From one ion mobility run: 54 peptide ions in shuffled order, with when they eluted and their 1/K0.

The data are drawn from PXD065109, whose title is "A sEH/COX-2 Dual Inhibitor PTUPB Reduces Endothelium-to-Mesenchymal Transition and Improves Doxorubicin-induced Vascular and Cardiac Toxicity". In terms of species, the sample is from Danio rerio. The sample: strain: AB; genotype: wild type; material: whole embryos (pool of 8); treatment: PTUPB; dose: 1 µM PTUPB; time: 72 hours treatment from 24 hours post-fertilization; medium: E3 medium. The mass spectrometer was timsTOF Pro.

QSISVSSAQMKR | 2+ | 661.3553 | 24.1 min | 0.948
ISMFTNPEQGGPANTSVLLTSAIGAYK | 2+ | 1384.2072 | 67.4 min | 1.334
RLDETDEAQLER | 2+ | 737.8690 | 24.6 min | 0.956
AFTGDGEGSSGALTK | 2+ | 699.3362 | 25.4 min | 0.928
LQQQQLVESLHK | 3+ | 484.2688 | 61.7 min | 0.751
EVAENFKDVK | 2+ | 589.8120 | 24.1 min | 0.899
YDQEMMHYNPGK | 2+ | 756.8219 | 58.3 min | 0.981
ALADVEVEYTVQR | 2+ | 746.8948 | 55.0 min | 0.974
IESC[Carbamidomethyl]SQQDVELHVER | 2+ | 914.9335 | 58.1 min | 1.078
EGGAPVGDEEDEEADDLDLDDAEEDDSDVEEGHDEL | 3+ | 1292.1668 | 50.0 min | 1.057
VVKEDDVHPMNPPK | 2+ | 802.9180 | 23.6 min | 1.028
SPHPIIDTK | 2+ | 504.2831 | 22.8 min | 0.779
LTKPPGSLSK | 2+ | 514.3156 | 21.9 min | 0.829
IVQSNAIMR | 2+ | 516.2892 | 26.6 min | 0.822
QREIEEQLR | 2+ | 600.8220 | 22.7 min | 0.888
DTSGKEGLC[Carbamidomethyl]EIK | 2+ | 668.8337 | 24.2 min | 0.934
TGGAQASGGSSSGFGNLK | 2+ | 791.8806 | 26.7 min | 0.975
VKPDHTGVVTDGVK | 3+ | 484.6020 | 21.6 min | 0.762
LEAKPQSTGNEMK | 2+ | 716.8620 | 20.1 min | 0.951
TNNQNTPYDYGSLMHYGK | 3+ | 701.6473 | 63.5 min | 0.903
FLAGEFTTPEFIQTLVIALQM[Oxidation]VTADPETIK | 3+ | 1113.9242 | 69.5 min | 1.187
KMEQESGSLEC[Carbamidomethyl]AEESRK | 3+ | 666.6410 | 21.7 min | 0.898
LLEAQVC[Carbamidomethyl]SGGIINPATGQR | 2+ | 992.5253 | 56.4 min | 1.117
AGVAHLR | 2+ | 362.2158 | 18.3 min | 0.731
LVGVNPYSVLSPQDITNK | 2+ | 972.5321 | 66.4 min | 1.139
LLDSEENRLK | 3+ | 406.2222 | 25.6 min | 0.729
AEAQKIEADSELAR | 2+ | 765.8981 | 25.8 min | 0.992
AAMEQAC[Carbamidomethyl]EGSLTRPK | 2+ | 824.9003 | 24.5 min | 1.064
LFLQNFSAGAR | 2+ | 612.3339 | 67.4 min | 0.878
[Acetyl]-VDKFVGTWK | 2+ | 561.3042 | 64.5 min | 0.850
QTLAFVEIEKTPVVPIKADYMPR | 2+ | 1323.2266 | 68.3 min | 1.376
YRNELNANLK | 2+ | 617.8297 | 25.0 min | 0.909
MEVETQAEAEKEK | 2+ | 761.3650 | 21.6 min | 1.016
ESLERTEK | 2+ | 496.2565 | 15.5 min | 0.801
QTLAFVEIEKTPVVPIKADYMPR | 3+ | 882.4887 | 68.3 min | 0.980
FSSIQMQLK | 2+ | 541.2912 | 57.4 min | 0.836
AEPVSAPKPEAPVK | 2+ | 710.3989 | 58.0 min | 0.989
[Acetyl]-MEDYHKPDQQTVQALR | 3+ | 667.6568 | 62.5 min | 0.838
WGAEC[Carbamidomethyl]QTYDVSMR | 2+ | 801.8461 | 53.3 min | 0.986
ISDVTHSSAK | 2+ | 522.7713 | 16.4 min | 0.833
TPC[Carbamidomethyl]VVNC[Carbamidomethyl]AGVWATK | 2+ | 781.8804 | 55.9 min | 1.005
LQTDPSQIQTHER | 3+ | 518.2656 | 23.9 min | 0.772
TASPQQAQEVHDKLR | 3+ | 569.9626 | 22.3 min | 0.832
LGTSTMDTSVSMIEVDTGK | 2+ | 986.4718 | 57.5 min | 1.118
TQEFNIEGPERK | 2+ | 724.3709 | 28.2 min | 0.944
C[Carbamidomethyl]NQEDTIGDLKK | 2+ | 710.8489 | 24.1 min | 0.954
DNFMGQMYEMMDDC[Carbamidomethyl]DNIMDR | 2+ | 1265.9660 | 66.9 min | 1.226
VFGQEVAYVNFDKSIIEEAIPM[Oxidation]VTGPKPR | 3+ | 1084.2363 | 68.3 min | 1.242
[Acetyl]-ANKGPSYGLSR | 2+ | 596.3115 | 25.5 min | 0.897
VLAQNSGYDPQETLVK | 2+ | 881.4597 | 51.5 min | 1.048
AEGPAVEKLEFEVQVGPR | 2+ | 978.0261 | 67.7 min | 1.117
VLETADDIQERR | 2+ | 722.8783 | 24.9 min | 0.986
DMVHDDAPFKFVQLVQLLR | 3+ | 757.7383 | 69.0 min | 0.880
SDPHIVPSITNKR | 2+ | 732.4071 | 27.1 min | 0.974